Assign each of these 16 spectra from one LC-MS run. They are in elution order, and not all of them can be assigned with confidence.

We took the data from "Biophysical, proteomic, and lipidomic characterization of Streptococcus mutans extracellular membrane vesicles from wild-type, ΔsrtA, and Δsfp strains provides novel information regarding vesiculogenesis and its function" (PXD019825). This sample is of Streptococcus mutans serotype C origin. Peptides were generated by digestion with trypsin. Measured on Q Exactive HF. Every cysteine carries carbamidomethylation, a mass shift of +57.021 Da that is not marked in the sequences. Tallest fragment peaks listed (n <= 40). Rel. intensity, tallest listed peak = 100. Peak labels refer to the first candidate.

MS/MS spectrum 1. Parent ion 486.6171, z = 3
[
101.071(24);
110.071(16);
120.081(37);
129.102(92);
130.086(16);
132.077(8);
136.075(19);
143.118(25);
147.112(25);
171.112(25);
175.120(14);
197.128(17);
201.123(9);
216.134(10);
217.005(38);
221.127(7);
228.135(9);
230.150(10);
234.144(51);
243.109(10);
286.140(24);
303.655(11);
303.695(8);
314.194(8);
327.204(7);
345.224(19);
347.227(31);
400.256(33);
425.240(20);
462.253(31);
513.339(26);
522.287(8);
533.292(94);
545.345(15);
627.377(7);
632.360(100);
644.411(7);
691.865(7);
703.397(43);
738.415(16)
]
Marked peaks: y(1)+ +K = 147.112, y(2)+ +S = 234.144, y(3)+ +L = 347.227, y(4)+ +D = 462.253, y(5)+ +A = 533.292, y(6)+ +V = 632.360, y(7)+ +A = 703.397, b(2)+ +TK = 230.150, b(4)+ +AV = 400.256, b(5)+ +L = 513.339, b(6)+ +N = 627.377, b(6)++ = 314.194, y(1)-H2O+ = 129.102, y(1)-NH3+ = 130.086, y(2)-H2O+ = 216.134, b(7)-NH3+ = 738.415, int(AV-CO) = 143.118, int(AV) = 171.112, int(LS) = 201.123, int(LN) = 228.135, int(NQ) = 243.109, int(VAD) = 286.140, int(VLN) = 327.204, Q immonium = 101.071
Candidate peptides:
1. TKAVLNQAVADLSK, probability 99%
Modified residues: none | Calculated mass: 1456.8249 Da

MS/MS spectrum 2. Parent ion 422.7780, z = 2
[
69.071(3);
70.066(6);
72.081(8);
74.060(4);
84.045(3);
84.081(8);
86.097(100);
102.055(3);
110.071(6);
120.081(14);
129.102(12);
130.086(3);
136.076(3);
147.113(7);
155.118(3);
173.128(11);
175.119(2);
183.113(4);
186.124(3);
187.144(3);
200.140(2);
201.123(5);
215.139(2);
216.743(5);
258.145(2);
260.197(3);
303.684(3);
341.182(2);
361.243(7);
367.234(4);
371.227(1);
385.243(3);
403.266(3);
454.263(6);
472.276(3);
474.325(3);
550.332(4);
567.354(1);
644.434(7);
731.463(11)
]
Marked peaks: y(1)+ +K = 147.113, y(2)+ +I = 260.197, y(3)+ +T = 361.243, y(4)+ +I = 474.325, y(6)+ +GL = 644.434, y(7)+ +S = 731.463, b(2)+ +LS = 201.123, b(3)+ +G = 258.145, b(4)+ +L = 371.227, y(1)-H2O+ = 129.102, y(1)-NH3+ = 130.086, b(2)-H2O+ = 183.113, b(6)-H2O+ = 567.354, a(2)+ = 173.128, int(IT-CO) = 187.144, int(IT) = 215.139, int(GLIT) = 385.243, T immonium = 74.060, K-NH3 immonium = 84.081, L/I immonium = 86.097
Candidate peptides:
1. LSGLITIK, probability 99%
Modified residues: none | Calculated mass: 843.5430 Da

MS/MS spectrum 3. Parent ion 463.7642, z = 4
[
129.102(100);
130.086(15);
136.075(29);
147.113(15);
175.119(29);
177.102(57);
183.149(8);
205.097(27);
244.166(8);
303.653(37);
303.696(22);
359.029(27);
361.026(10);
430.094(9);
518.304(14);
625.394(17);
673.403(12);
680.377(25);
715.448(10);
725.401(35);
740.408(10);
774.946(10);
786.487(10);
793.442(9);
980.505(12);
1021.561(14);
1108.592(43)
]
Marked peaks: y(1)+ +K = 147.113, y(5)+ = 680.377, y(6)+ +I = 793.442, y(8)+ +EV = 1021.561, y(9)+ +S = 1108.592, y(13)++ = 725.401, y(14)++ +V = 774.946, y(1)-NH3+ = 130.086, a(2)+ = 129.102, int(GF-CO) = 177.102, int(GF) = 205.097, int(ITRF) = 518.304
Candidate peptides:
1. VGFVGGVKSEVITRFEK, probability 90%
Modified residues: none | Calculated mass: 1851.0254 Da

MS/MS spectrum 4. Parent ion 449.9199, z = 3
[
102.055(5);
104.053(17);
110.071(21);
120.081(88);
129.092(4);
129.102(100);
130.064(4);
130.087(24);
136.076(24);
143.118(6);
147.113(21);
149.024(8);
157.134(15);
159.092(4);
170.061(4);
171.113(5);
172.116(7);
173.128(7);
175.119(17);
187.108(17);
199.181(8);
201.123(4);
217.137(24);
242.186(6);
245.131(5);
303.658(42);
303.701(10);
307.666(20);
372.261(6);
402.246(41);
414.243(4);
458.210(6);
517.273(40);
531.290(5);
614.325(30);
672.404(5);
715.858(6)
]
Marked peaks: y(1)+ +R = 175.119, y(4)+ +GAV = 402.246, y(5)+ +D = 517.273, y(6)+ +P = 614.325, y(6)++ = 307.666, b(2)+ +MI = 245.131, a(2)+ = 217.137, int(AV-CO) = 143.118, int(AV) = 171.113, int(IK) = 242.186, M immonium = 104.053, F immonium = 120.081
Candidate peptides:
1. MIKITFPDGAVR, probability 90%
Modified residues: none | Calculated mass: 1346.7380 Da

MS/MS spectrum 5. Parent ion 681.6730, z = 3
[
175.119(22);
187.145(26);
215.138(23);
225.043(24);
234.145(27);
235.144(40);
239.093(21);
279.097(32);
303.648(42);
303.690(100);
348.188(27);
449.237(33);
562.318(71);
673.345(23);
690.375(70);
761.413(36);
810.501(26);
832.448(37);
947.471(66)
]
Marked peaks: y(2)+ +SK = 234.145, y(3)+ +N = 348.188, y(4)+ +T = 449.237, y(5)+ +L = 562.318, y(6)+ +Q = 690.375, y(7)+ +A = 761.413, y(8)+ +A = 832.448, y(9)+ +D = 947.471, y(6)-NH3+ = 673.345, a(2)+ = 235.144, int(LT-CO) = 187.145, int(LT) = 215.138, int(YD) = 279.097
Candidate peptides:
1. YVNDLGLSAYDAAQLTNSK, probability 90%
Modified residues: none | Calculated mass: 2041.9956 Da

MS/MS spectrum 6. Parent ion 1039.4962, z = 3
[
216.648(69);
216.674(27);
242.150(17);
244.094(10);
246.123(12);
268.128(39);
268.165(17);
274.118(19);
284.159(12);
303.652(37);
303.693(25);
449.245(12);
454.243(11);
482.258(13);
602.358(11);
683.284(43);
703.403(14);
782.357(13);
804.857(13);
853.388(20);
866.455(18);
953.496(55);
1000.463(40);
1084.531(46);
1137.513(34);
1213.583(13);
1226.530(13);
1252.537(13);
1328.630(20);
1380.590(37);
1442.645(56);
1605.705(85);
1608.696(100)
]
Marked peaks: y(5)+ = 683.284, y(6)+ +V = 782.357, y(7)+ +A = 853.388, y(8)+ +F = 1000.463, y(9)+ +H = 1137.513, y(10)+ +D = 1252.537, y(12)+ +AG = 1380.590, y(14)+ +PM = 1608.696, y(14)++ = 804.857, b(3)+ +VAA = 242.150, int(AGD) = 244.094, int(PVS) = 284.159, int(PSTPV) = 482.258
Candidate peptides:
1. VAAPSTPVSITGLNEAPMAGDHFAVYEDEK, probability 90%
Modified residues: none | Calculated mass: 3115.4808 Da
Likely co-fragmented peptide: VVSWYDNEMSYTSQLVR/2 at m/z 1038.99, with y(5)+ = 602.358, y(6)+ = 703.403, y(8)+ = 953.496, y(10)+ = 1213.583, y(12)+ = 1442.645, y(13)+ = 1605.705

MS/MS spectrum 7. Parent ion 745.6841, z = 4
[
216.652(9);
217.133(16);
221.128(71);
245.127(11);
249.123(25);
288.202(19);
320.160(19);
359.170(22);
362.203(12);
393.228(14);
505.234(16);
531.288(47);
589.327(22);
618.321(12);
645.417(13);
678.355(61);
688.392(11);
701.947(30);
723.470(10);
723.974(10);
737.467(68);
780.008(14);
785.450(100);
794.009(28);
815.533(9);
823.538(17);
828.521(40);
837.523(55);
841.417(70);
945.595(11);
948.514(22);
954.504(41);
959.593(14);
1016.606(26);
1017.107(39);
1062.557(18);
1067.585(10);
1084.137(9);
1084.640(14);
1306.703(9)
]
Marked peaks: y(4)+ = 362.203, y(6)+ +NL = 589.327, y(7)+ +V = 688.392, y(8)+ +P = 785.450, y(8)++ = 393.228, y(9)+ +Y = 948.514, y(10)+ +N = 1062.557, b(13)++ = 701.947, b(14)++ +A = 737.467, b(15)++ +I = 794.009, b(16)++ +S = 837.523, b(18)++ +PF = 959.593, b(19)++ +N = 1016.606, b(16)-H2O++ = 828.521, int(PF-CO) = 217.133, int(PF) = 245.127, int(PFN) = 359.170, b(19)++ isotope = 1017.107
Candidate peptides:
1. IAVVRREPVGLVLAISPFNYPVNLAGSK, probability 90%
Modified residues: none | Calculated mass: 2978.7069 Da
Likely co-fragmented peptide: TFAIISHPDAGKTTITEQLLYFGGEIR/4 at m/z 745.39, with b(2)+ = 249.123, y(2)+ = 288.202, b(3)+ = 320.160, y(5)+ = 531.288, y(6)+ = 678.355, y(7)+ = 841.417, y(8)+ = 954.504, y(9)+ = 1067.585

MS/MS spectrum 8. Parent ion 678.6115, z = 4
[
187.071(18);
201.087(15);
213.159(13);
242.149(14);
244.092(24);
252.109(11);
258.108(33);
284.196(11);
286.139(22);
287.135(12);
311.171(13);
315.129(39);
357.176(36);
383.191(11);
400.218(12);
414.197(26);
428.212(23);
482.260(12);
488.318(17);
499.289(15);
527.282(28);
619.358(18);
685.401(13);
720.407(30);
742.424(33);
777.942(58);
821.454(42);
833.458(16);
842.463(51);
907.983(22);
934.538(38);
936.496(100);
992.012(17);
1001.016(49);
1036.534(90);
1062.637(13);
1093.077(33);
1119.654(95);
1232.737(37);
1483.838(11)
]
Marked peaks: y(4)+ = 488.318, y(5)+ +M = 619.358, y(6)+ +T = 720.407, y(7)+ +T = 821.454, y(8)+ +L = 934.538, y(9)+ +K = 1062.637, y(10)+ +G = 1119.654, y(11)+ +I = 1232.737, y(12)++ +H = 685.401, y(14)+ +GG = 1483.838, y(14)++ = 742.424, y(15)++ +A = 777.942, y(16)++ +E = 842.463, y(17)++ +M = 907.983, y(18)++ +G = 936.496, y(19)++ +E = 1001.016, y(20)++ +A = 1036.534, y(21)++ +I = 1093.077, b(3)+ +LGA = 242.149, b(4)+ +D = 357.176, b(5)+ +A = 428.212, b(6)+ +V = 527.282, y(16)-H2O++ = 833.458, y(19)-H2O++ = 992.012, a(5)+ = 400.218, a(6)+ = 499.289, int(AD) = 187.071, int(AE) = 201.087, int(VI) = 213.159, int(GAD) = 244.092, int(GGH) = 252.109, int(ADA) = 258.108, int(AVI) = 284.196, int(DAV) = 286.139, int(GADA) = 315.129
Candidate peptides:
1. LGADAVIAEGMEAGGHIGKLTTMTLVR, probability 99%
Modified residues: none | Calculated mass: 2710.4146 Da

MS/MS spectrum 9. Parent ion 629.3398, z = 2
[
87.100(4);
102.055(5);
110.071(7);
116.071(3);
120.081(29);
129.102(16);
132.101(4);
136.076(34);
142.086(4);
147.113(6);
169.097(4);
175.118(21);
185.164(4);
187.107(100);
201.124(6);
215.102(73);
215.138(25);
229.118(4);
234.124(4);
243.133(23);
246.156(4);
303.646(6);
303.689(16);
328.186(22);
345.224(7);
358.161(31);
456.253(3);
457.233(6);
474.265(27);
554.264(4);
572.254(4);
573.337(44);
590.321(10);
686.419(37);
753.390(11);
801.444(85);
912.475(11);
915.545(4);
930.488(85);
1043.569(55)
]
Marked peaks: y(1)+ +R = 175.118, y(2)+ +A = 246.156, y(3)+ +V = 345.224, y(4)+ +E = 474.265, y(5)+ +V = 573.337, y(6)+ +I = 686.419, y(7)+ +D = 801.444, y(8)+ +E = 930.488, y(9)+ +L = 1043.569, b(2)+ +DV = 215.102, b(3)+ +L = 328.186, b(4)+ +E = 457.233, b(5)+ +D = 572.254, y(4)-H2O+ = 456.253, y(8)-H2O+ = 912.475, a(2)+ = 187.107, int(DI-CO) = 201.124, int(LE-CO) = 215.138, int(DI) = 229.118, int(LE) = 243.133, int(LED) = 358.161, E immonium = 102.055
Candidate peptides:
1. DVLEDIVEVAR, probability 99%
Modified residues: none | Calculated mass: 1256.6612 Da

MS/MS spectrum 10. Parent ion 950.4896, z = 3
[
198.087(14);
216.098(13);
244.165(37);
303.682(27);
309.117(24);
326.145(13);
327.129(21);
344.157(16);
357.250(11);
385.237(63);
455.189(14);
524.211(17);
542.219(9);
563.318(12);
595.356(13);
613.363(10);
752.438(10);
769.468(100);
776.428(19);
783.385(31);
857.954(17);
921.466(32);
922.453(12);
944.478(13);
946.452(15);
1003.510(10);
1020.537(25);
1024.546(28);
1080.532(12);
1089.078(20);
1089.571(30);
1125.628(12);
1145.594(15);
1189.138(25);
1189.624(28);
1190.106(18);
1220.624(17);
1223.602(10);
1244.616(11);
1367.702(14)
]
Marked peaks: y(6)+ = 769.468, y(6)++ = 385.237, y(9)+ +LQD = 1125.628, y(9)++ = 563.318, y(13)++ = 776.428, y(14)++ +Y = 857.954, y(17)++ +SFV = 1024.546, y(18)++ +E = 1089.078, y(19)++ +L = 1145.594, y(20)++ +S = 1189.138, b(2)+ +QS = 216.098, b(3)+ +Q = 344.157, y(6)-NH3+ = 752.438, y(18)-NH3++ = 1080.532, y(21)-NH3++ = 1244.616, b(2)-H2O+ = 198.087, b(3)-H2O+ = 326.145, b(3)-NH3+ = 327.129, b(4)-NH3+ = 455.189, b(5)-NH3+ = 542.219, precursor-NH3+++ = 944.478, int(PEVLR) = 595.356, y(18)++ isotope = 1089.571
Candidate peptides:
1. QSQQSLESFVYPLTDLQDPEVLRR at M+1, probability 90%
Modified residues: none | Calculated mass: 2847.4403 Da

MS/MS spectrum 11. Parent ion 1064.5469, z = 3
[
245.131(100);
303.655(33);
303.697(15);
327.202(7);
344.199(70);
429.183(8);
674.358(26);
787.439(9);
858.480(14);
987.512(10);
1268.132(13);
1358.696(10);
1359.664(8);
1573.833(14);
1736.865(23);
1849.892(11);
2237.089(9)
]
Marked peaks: y(6)+ = 674.358, y(7)+ +I = 787.439, y(8)+ +A = 858.480, y(9)+ +E = 987.512, y(12)+ +EEL = 1358.696, y(14)+ +SK = 1573.833, y(15)+ +Y = 1736.865, b(2)+ +MI = 245.131, b(3)+ +V = 344.199, y(25)-NH3++ = 1359.664, int(VLN) = 327.202
Candidate peptides:
1. MIVLNSPSNPTGMIYSKEELEAIGNWAVK, probability 90%
Modified residues: none | Calculated mass: 3190.6043 Da

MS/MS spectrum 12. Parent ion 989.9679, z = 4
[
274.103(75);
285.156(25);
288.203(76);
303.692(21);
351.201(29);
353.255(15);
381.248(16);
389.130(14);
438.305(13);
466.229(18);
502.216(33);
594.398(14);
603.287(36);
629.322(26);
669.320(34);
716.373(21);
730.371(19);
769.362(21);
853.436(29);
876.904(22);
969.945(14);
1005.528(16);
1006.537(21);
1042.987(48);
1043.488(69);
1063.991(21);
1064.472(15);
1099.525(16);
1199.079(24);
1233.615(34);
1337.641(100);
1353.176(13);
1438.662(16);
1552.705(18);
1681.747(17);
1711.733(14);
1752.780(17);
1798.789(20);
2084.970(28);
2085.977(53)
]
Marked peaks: y(3)+ +FGK = 351.201, y(4)+ +D = 466.229, y(5)+ +H = 603.287, y(6)+ +L = 716.373, y(7)+ +H = 853.436, y(11)+ = 1337.641, y(11)++ = 669.320, y(12)+ +T = 1438.662, y(13)+ +N = 1552.705, y(14)+ +E = 1681.747, y(15)+ +A = 1752.780, y(15)++ = 876.904, y(16)++ +W = 969.945, y(18)++ +ST = 1063.991, y(24)++ = 1353.176, int(KPIV) = 438.305
Candidate peptides:
1. ATGMQDEDFEKPIVGVISTWAENTPCNIHLHDFGK, probability 90%
Modified residues: only the fixed ones | Calculated mass: 3955.8509 Da
Likely co-fragmented peptide: TGDLDPAVIPYLMDNTEDFKTPEDIR/3 at m/z 989.15, with b(3)+ = 274.103, y(2)+ = 288.203, b(5)+ = 502.216, y(5)+ = 629.322, y(6)+ = 730.371, y(8)+ = 1005.528

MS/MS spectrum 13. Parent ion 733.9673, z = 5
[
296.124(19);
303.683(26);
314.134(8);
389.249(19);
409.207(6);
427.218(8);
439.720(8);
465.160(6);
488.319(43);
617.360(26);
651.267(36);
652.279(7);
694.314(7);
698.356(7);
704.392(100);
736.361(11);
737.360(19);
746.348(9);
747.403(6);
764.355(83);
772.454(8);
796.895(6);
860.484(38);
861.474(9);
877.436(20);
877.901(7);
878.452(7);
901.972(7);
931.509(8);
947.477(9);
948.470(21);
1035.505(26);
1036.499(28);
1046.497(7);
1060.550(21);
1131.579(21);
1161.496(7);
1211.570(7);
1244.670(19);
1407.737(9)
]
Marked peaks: y(3)+ +TIR = 389.249, y(4)+ +V = 488.319, y(5)+ +E = 617.360, y(6)+ +S = 704.392, y(8)+ +GV = 860.484, y(9)+ +A = 931.509, y(10)+ +E = 1060.550, y(11)+ +A = 1131.579, y(12)+ +I = 1244.670, y(13)+ +Y = 1407.737, y(19)++ = 1046.497, b(6)+ = 651.267, b(7)+ +I = 764.355, b(8)+ +I = 877.436, b(9)+ +A = 948.470, b(10)+ +S = 1035.505, b(22)++ = 1211.570, b(7)-H2O+ = 746.348, a(7)+ = 736.361, int(PDT-H2O) = 296.124, int(PDT) = 314.134, int(PDTL) = 427.218, b(10)+ isotope = 1036.499
Candidate peptides:
1. HPETGEIIASPDTLITEDMAHYIAEAGVSEVTIR, probability 90%
Modified residues: none | Calculated mass: 3664.7931 Da

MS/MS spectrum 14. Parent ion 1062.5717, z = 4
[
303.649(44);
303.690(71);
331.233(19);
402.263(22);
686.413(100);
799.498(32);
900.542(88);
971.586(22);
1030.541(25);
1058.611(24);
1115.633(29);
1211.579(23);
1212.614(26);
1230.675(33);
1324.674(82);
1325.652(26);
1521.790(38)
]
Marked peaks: y(3)+ +LAK = 331.233, y(4)+ +A = 402.263, y(7)+ +GNL = 686.413, y(8)+ +L = 799.498, y(9)+ +T = 900.542, y(10)+ +A = 971.586, y(11)+ +S = 1058.611, y(12)+ +G = 1115.633, b(10)+ = 1211.579, b(11)+ +L = 1324.674
Candidate peptides:
1. EKFTSLLNDYLPVPDVKDYIVTPAVAENGSATLGNLALAK, probability 70%
2. EKFTSLLNDYLPVPNVKDYIVTPAVAENGSATLGNLALAK at M+1, probability 20%
Another sequence also explains some of the peaks.

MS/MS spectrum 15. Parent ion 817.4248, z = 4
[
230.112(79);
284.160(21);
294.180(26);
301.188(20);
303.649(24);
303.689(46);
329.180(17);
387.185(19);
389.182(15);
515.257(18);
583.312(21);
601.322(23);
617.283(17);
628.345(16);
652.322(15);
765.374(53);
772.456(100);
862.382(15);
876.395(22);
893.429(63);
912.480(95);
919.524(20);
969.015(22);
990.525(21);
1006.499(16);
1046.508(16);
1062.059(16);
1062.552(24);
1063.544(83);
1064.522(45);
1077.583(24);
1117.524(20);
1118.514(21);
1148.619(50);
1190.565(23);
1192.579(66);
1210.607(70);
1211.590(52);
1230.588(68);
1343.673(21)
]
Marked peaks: y(2)+ +FK = 294.180, y(6)+ = 765.374, y(7)+ +Q = 893.429, y(9)+ +GI = 1063.544, y(10)+ +F = 1210.607, y(16)++ = 969.015, b(6)+ = 601.322, y(7)-NH3+ = 876.395, y(9)-NH3+ = 1046.508, y(10)-H2O+ = 1192.579, b(3)-H2O+ = 284.160, b(6)-H2O+ = 583.312, int(SIAD) = 387.185, int(PAGY) = 389.182
Candidate peptides:
1. ITSIADIPAGYIDKENELIFGIQNDELFK, probability 90%
Modified residues: none | Calculated mass: 3265.6758 Da

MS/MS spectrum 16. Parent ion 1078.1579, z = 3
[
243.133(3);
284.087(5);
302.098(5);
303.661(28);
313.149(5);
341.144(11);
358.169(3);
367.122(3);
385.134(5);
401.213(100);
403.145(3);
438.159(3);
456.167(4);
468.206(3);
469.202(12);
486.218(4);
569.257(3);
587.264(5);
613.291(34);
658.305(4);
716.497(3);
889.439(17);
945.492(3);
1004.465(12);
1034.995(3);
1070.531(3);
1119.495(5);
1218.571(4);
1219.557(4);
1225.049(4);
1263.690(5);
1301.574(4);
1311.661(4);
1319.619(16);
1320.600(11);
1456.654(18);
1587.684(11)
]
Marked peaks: y(3)+ +PER = 401.213, y(5)+ +PD = 613.291, y(7)+ +YI = 889.439, y(8)+ +D = 1004.465, y(9)+ +D = 1119.495, y(10)+ +V = 1218.571, y(11)+ +T = 1319.619, y(12)+ +H = 1456.654, y(13)+ +M = 1587.684, b(5)+ = 486.218, b(6)+ +T = 587.264, b(7)+ +A = 658.305, b(5)-H2O+ = 468.206, b(6)-H2O+ = 569.257, b(23)-H2O++ = 1301.574, int(LE) = 243.133, int(EGD-H2O) = 284.087, int(EGD) = 302.098, int(EGDT) = 403.145
Candidate peptides:
1. ALEGDTAQEDIIM[Oxidation]ELMHTVDDYIPDPER, probability 80%
2. ALEGDTAQEDIIMELM[Oxidation]HTVDDYIPDPER, probability 10%
Localization is not certain.